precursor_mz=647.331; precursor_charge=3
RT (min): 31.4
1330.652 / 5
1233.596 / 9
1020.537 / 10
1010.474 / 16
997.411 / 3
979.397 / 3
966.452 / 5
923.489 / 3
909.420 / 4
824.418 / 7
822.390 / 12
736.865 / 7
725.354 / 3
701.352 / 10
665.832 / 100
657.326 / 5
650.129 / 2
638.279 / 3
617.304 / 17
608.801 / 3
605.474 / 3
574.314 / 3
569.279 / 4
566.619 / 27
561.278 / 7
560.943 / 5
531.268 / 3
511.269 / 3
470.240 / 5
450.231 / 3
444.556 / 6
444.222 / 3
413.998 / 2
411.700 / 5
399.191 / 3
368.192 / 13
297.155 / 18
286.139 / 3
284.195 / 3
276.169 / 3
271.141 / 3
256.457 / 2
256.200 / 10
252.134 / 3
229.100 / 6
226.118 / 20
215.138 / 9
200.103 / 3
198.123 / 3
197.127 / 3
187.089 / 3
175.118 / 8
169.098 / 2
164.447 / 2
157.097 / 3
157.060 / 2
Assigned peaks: 175.118 (y1 +R), 531.268 (y4 +QNN), 725.354 (y5 +H(cam)), 822.390 (y6 +P), 411.700 (y6++), 909.420 (y7 +S), 966.452 (y8 +G), 1233.596 (y11 +PGL), 617.304 (y11++), 1330.652 (y12 +P), 665.832 (y12++), 701.352 (y13++ +A), 736.865 (y14++ +A), 566.619 (y16+++ +PQ), 608.801 (y11-NH3++), 657.326 (y12-NH3++), 450.231 (b4-H2O), 215.138 (a2), 169.098 (internal AP), 198.123 (internal PQ-CO), 200.103 (internal QA), 226.118 (internal PQ), 252.134 (internal PPG), 271.141 (internal QAA), 297.155 (internal PQA), 368.192 (internal PQAA)
Best candidate: ELPQAAPPGLGSPH(cam)QNNR, favoured
Observed mass: 1938.971 Da

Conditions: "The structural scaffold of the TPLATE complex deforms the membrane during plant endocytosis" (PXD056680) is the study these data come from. The sample is from Arabidopsis thaliana. Purified TPLATE complex crosslinked with DSSO in solution, reduced, alkylated, Trypsin/LysC digested; nanoLC on 50 cm μPAC C18 column, Orbitrap Fusion Lumos data-dependent acquisition with stepped HCD. The protease used was trypsin.